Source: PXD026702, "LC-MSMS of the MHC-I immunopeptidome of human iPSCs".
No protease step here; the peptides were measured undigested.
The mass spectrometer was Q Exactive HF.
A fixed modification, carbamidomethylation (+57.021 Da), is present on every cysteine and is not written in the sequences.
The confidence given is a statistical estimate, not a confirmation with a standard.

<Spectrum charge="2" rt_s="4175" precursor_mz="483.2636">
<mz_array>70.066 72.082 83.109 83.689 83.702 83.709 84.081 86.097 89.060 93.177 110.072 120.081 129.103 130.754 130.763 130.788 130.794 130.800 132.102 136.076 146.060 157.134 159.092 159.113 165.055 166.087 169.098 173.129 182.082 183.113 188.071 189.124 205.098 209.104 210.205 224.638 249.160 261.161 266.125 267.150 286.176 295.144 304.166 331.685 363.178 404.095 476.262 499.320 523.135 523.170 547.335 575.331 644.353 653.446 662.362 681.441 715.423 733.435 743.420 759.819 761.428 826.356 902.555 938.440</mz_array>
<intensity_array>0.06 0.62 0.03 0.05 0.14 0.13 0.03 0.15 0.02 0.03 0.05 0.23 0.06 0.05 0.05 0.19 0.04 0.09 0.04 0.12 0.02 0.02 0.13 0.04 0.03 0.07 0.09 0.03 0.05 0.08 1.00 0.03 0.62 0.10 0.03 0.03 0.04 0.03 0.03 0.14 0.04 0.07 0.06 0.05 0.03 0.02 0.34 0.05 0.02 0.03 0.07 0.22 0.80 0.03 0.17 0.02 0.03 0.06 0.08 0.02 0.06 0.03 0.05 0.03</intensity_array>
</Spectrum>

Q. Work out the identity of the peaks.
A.
y1 +W	205.098
y2 +V	304.166
b2 +HA	209.104
b3 +G	266.125
b4 +P	363.178
b5 +I	476.262
b6 +V	575.331
b7 +S	662.362
b7^2+	331.685
b8 +V	761.428
b7-H2O	644.353
b8-H2O	743.420
a6	547.335
a8	733.435
internal VSV	286.176
immonium P	70.066
immonium V	72.082
immonium L/I	86.097
immonium H	110.072
immonium W	159.092

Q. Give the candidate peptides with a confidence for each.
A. HAGPIVSVW
Estimated confidence: confident, 99%
Other candidates: none

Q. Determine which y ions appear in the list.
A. y1 and y2.

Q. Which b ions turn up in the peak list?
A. b2, b3, b4, b5, b6, b7 and b8.

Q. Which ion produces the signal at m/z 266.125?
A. Peak at m/z 266.125, assigned b3: the first 3 residues (HAG), charge 1+.

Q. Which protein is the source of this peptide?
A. Regulation of nuclear pre-mRNA domain-containing protein 1B (RPRD1B, Q9NQG5), residues 36 to 44.